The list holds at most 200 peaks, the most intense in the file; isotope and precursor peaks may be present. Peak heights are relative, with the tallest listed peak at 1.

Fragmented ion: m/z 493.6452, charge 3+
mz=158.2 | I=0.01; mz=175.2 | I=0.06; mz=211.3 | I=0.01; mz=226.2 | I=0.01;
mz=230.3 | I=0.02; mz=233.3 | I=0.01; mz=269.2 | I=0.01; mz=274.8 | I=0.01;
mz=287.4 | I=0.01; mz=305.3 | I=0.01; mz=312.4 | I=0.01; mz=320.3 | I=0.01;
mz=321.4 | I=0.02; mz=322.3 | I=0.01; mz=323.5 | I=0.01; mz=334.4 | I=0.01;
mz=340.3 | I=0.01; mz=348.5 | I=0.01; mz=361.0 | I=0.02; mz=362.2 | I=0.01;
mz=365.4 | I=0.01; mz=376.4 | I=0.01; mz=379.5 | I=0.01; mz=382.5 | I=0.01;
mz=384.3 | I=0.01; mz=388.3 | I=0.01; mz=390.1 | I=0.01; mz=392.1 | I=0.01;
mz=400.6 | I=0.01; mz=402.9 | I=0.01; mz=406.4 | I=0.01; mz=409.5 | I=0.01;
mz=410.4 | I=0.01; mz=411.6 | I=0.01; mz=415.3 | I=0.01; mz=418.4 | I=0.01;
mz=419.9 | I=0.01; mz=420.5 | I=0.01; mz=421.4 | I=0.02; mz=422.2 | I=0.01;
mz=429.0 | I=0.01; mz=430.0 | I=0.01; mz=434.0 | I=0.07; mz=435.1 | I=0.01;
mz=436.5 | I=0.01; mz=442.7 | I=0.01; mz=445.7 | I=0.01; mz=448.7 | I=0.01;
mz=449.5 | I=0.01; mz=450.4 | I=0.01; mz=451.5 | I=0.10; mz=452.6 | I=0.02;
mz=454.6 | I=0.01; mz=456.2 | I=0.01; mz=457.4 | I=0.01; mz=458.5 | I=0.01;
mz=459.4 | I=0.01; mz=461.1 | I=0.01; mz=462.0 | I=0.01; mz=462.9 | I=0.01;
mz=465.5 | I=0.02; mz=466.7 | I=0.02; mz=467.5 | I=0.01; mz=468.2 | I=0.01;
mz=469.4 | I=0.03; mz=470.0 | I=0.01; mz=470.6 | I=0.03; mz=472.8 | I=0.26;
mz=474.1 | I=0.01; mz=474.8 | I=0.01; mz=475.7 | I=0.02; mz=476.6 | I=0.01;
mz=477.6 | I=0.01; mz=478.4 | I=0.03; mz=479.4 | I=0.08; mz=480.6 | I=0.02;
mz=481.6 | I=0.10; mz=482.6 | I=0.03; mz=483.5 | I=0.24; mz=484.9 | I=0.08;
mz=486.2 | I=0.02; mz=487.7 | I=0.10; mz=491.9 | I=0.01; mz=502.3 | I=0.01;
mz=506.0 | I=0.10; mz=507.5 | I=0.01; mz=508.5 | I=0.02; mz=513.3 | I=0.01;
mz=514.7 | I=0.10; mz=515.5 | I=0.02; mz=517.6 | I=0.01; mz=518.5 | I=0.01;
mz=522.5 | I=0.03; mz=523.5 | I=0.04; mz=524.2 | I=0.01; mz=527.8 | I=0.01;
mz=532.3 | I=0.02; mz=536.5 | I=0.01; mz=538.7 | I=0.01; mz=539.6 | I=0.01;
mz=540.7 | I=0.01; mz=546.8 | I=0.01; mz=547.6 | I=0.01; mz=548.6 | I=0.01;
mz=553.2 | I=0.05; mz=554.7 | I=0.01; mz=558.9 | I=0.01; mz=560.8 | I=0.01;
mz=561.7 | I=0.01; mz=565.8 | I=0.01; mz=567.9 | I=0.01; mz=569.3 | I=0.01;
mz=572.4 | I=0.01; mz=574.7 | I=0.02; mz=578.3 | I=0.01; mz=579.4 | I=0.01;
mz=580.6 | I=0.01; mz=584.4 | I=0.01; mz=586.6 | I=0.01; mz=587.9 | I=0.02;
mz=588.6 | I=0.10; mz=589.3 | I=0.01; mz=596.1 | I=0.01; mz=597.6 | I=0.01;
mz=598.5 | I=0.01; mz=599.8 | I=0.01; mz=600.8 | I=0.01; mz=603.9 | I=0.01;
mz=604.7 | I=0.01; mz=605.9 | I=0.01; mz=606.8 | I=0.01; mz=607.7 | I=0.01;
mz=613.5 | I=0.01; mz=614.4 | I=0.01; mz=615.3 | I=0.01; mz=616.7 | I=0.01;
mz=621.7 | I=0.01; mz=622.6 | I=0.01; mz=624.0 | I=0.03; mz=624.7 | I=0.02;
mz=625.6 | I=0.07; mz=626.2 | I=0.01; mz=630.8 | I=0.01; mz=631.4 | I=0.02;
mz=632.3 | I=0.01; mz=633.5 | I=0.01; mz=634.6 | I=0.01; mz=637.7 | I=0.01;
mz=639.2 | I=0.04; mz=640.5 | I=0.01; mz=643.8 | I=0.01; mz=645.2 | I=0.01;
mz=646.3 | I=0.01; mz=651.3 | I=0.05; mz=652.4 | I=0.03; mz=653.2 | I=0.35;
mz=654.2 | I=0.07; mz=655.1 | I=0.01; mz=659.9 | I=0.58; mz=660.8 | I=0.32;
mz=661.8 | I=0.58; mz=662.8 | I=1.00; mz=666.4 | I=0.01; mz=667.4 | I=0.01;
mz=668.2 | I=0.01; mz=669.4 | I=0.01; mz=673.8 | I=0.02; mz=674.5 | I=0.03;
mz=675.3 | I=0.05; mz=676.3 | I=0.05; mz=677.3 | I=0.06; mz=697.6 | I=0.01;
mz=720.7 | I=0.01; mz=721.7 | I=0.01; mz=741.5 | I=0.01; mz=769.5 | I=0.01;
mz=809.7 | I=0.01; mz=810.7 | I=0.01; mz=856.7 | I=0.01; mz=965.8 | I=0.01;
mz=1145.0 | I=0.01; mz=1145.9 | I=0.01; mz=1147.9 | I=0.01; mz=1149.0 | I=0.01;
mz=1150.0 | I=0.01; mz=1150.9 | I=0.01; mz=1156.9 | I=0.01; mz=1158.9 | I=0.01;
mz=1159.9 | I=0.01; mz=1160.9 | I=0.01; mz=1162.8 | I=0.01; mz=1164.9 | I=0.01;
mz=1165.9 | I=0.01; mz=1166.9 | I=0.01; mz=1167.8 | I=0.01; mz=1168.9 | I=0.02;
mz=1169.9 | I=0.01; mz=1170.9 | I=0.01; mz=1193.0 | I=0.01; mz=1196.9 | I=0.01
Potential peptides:
  (tmtpro)-EK(tmtpro)VPLER 0.95
Theoretical neutral mass: 1477.9114 Da; Precursor error: +1.6 ppm; Matched intensity: 16%; Backbone bonds with an ion: 4 of 6; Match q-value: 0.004; Protein match: Protein arginine methyltransferase NDUFAF7, mitochondrial (NDUFAF7, Q7L592); Protein positions: 172-178
Peak identities: 653.2 (b6++), 483.5 (b3++), 514.7 (y6-H2O++ or y4), 588.6 (b5++), 487.7 (precursor-H2O+++), 434.0 (b2++), 175.2 (y1)

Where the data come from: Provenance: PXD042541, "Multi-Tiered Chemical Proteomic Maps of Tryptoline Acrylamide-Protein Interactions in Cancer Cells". Sample source (organism): Homo sapiens. Experimental condition: strain: Ramos; material: cells. Proteolysis: trypsin. For these spectra the fragmentation method was CID. MS2 resolution: low (0.5 m/z tolerance).